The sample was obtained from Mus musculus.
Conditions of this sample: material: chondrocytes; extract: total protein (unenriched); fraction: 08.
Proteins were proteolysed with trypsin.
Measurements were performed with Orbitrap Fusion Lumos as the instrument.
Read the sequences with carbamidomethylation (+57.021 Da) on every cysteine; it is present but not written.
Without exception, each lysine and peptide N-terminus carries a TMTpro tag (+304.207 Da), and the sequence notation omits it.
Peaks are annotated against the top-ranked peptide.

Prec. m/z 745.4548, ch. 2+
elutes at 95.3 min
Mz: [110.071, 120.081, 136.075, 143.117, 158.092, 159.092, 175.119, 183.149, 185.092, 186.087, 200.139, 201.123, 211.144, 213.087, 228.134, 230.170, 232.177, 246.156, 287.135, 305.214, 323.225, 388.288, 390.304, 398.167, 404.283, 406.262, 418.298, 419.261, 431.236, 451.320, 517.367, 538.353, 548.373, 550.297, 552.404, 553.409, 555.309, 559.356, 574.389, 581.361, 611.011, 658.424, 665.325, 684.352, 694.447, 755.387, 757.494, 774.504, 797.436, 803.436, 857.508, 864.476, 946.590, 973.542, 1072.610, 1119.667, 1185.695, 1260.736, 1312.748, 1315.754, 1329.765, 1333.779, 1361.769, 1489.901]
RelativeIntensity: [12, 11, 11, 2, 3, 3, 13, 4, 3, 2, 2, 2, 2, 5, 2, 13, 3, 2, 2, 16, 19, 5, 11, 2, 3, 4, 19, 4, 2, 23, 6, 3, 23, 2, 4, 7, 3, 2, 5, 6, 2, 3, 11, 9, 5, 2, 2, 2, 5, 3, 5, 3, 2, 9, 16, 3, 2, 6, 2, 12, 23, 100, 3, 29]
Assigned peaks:
175.119 y1 +R
246.156 y2 +A
431.236 y4 +AN
803.436 y8
973.542 y10 +GL
1072.610 y11 +V
418.298 b1 +I
517.367 b2 +V
574.389 b3 +G
774.504 b5 +LS
946.590 b7 +TA
158.092 y1-17
390.304 a1
1489.901 parent
305.214 intact tag
Peptide matches:
1. IVGLSTALANAR (prob. 0.99)
Formula: C59[13C]7H117N17[15N]2O19 | Precursor mass error: +0.1 ppm | Matched intensity: 26% | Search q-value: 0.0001 | Species: Mus musculus | Neutral mass: 1488.895 Da | Order not shown by the fragments: T6-A7, A9-N10